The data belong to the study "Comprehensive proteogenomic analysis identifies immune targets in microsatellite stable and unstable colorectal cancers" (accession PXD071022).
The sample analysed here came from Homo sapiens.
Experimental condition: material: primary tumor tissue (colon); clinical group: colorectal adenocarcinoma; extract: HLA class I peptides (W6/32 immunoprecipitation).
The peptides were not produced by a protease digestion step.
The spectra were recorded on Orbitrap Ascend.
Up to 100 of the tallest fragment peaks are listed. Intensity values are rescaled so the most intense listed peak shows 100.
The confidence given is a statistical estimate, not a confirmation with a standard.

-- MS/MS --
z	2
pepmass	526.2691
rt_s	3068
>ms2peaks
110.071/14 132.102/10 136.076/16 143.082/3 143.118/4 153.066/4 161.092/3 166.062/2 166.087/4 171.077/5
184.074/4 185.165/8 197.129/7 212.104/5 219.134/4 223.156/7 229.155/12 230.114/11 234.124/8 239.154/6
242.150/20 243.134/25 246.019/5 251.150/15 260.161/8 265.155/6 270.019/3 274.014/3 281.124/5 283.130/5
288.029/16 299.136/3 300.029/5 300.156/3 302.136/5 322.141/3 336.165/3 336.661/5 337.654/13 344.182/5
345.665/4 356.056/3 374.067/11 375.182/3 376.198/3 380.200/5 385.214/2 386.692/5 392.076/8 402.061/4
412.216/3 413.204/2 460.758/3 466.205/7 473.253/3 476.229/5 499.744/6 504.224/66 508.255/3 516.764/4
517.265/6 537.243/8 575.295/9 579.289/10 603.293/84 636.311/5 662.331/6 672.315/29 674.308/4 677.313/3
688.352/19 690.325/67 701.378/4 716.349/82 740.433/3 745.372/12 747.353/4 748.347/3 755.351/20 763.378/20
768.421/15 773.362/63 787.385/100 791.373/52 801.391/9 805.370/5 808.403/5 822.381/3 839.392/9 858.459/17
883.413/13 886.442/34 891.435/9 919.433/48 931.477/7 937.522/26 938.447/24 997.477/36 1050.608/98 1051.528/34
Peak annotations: 166.087 (y1 +F) | 265.155 (y2 +V) | 473.253 (y4 +HA) | 801.391 (y7 +DNV) | 938.447 (y8 +H) | 251.150 (b2 +LH) | 579.289 (b5 +DNV) | 716.349 (b6 +H) | 787.385 (b7 +A) | 223.156 (a2) | 688.352 (a6) | 517.265 (precursor-H2O^2+) | 1051.528 (precursor) | 466.205 (internal-HDNV) | 110.071 (Imm-H)
Best match: LHDNVHAVF
Estimated confidence: firm
Close rivals: n/a
Molecular formula: C48H70N14O13
Calculated monoisotopic mass: 1050.5247 Da
Precursor error: -1.0 ppm
Bonds covered: 6 of 8
Species: Homo sapiens